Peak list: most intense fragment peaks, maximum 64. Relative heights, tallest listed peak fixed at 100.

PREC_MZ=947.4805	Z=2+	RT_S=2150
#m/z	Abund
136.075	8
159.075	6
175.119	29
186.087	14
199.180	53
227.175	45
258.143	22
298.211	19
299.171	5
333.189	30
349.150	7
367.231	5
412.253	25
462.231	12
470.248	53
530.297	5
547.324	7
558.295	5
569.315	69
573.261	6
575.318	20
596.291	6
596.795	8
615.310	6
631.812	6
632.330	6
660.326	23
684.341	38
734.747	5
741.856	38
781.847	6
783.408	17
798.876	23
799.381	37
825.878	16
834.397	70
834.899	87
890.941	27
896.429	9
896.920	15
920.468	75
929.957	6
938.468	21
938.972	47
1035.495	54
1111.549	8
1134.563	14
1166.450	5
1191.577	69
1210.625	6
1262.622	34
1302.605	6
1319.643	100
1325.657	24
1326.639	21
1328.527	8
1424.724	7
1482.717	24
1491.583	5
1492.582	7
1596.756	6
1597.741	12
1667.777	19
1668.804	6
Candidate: LIANYGAGVDHVDVHSAR, confident
Mods: none; Share of listed intensity explained: 90%; Bonds covered: 16 of 17; Measured neutral mass: 1892.946 Da
Peak identities:
136.075	imm(Y)
159.075	int SA
175.119	y1
186.087	int AN
199.180	a2
227.175	b2
298.211	b3
299.171	int IAN
333.189	y3
349.150	int ANY
412.253	b4
462.231	int IANY
470.248	y4
547.324	a5
558.295	b5-NH3
569.315	y5
575.318	b5
596.291	y11(2+)
596.795	y11(2+) iso1
615.310	b6-NH3
631.812	y12(2+)
632.330	b6
660.326	y13(2+)
684.341	y6
741.856	y14(2+)
783.408	y7
798.876	y15(2+)
799.381	y15(2+) iso1
825.878	y16-NH3(2+)
834.397	y16(2+)
834.899	y16(2+) iso1
890.941	y17(2+)
920.468	y8
938.468	parent-H2O(2+)
938.972	parent-NH3(2+)
1035.495	y9
1111.549	b11
1134.563	y10
1191.577	y11
1210.625	b12
1262.622	y12
1302.605	y13-NH3
1319.643	y13
1325.657	b13
1424.724	b14
1482.717	y14
1596.756	y15
1667.777	y16

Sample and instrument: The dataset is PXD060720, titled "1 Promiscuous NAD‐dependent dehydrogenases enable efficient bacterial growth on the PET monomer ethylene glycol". Source organism: Paracoccus denitrificans SD1. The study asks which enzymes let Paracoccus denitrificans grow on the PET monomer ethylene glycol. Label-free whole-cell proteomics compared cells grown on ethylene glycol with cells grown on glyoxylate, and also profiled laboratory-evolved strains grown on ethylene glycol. Conditions of this sample: material: cells. Cleavage enzyme: trypsin. Run on Orbitrap Exploris 480, fragmented with HCD.